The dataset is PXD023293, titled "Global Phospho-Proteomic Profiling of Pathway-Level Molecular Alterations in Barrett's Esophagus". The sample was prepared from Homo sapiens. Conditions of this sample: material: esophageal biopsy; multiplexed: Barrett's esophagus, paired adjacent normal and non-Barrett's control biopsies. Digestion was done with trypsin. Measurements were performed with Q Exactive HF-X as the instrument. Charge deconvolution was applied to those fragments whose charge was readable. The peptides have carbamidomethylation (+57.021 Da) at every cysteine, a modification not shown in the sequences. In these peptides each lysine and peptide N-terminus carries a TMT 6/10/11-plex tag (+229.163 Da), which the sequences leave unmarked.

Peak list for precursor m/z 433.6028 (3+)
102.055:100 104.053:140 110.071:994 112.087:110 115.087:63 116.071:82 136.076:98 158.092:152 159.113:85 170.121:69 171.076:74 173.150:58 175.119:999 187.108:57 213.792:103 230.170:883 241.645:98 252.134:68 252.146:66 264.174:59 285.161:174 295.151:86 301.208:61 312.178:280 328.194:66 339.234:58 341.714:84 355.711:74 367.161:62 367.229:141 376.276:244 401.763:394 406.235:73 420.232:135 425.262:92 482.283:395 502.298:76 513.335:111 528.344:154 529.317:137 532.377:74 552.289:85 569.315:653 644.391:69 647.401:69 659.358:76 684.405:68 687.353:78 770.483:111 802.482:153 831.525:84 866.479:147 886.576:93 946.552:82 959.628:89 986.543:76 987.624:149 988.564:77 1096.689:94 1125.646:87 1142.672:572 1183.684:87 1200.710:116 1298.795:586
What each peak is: y1 at 175.119; imm. H at 110.071; tag ion at 230.170; precursor at 1298.795; y2 at 312.178; y1-NH3 at 158.092; b5 at 987.624; b3 at 529.317; y4 at 770.483; imm. R-NH3 at 112.087; b4 at 886.576; a5 at 959.628; y2-NH3 at 295.151; b1 at 301.208
Rank 1: ALDKTHR
Estimated confidence: 98%
Other possibilities: n/a
Chemical formula: C51[13C]8H101N15[15N]2O15; Error: -0.5 ppm; Share of listed intensity explained: 43%; Backbone bonds with an ion: 5 of 6; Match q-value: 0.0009; Protein: Myosin-11 (MYH11, P35749); Taxon: Homo sapiens; Residues the ladder does not order: L2-D3